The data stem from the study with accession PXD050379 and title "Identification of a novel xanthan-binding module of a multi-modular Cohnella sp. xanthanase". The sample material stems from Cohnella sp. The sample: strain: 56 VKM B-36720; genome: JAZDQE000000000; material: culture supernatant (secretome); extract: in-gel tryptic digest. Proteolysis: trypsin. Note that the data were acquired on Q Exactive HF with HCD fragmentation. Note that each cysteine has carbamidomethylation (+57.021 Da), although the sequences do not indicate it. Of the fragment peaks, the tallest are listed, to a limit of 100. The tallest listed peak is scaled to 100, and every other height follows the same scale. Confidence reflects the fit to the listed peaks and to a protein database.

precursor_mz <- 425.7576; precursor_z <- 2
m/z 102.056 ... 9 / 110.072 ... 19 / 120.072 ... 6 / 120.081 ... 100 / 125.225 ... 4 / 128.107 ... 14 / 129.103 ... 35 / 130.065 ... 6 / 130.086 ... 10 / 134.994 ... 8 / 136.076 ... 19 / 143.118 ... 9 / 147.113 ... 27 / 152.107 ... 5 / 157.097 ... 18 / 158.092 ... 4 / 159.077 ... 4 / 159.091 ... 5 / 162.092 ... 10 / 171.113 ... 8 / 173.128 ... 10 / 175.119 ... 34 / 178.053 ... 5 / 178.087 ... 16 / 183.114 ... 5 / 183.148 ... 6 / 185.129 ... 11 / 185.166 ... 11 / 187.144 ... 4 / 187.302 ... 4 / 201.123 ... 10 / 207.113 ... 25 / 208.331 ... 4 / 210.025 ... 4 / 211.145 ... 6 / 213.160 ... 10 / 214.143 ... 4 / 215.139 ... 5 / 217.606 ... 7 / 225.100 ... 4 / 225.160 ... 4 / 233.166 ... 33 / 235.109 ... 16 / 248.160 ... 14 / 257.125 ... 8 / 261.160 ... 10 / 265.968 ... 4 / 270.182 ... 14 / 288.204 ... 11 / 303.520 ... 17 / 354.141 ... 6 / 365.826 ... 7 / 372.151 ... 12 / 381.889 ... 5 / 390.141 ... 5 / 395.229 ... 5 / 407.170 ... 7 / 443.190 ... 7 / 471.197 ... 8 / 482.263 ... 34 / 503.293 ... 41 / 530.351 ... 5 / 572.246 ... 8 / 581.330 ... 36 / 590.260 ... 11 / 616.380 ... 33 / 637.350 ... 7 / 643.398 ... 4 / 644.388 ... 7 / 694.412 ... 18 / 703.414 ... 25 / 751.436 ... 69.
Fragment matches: F immonium at 120.08, a2 at 129.10, y1-NH3 at 130.09, y1 at 147.11, b2 at 157.10, y2 at 248.16, b3 at 270.18, y3 at 395.23, y4 at 482.26, y5 at 581.33, y6 at 694.41, y7 at 751.44
Potential peptides: {"VGLVSFTK": "99%"}
Modifications: none
Monoisotopic mass: 849.4960 Da
Error: +5.5 ppm
Order taken from the database: none